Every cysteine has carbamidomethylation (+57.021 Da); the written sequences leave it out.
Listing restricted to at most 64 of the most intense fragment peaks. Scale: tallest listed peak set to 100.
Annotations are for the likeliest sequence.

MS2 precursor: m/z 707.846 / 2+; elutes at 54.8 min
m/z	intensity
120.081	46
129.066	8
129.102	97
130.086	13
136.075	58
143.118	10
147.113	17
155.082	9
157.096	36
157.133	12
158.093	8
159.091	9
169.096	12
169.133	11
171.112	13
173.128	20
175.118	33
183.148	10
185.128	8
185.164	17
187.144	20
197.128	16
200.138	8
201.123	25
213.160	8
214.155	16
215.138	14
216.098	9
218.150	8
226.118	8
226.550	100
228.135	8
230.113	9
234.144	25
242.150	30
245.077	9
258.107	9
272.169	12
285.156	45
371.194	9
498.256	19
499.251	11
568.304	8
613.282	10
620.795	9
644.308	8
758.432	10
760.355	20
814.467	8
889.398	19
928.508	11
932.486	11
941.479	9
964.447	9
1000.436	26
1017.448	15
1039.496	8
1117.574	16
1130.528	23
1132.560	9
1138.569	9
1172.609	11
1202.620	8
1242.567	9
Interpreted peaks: y1 147.11 | y2 234.14 | y4 498.26 | y5 613.28 | y6 760.36 | y7 889.40 | y8 1017.45 | y9 1130.53 | b2 157.10 | b3 285.16 | y1-NH3 130.09 | y8-NH3 1000.44 | y10-H2O^2 620.80 | a2 129.10 | internal VQ-CO 200.14 | internal QL-CO 214.16 | internal VQ 228.14 | internal QE-CO 230.11 | internal QL 242.15 | internal QE 258.11 | internal LQE 371.19 | internal QLQE 499.25 | immonium F 120.08 | immonium Y 136.08
Candidates, best first:
1. GVQLQEFDTYSK, very high, 99%
PTMs: none; Theoretical neutral mass: 1413.6776 Da; Matched intensity: 51%; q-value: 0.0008; Observed mass: 1413.677 Da; Residues whose order the peaks leave open: G1-V2, T9-Y10

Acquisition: Recorded for this sample: material: tomb wall material. The peptides result from digestion with trypsin. Measured on Orbitrap Exploris 480.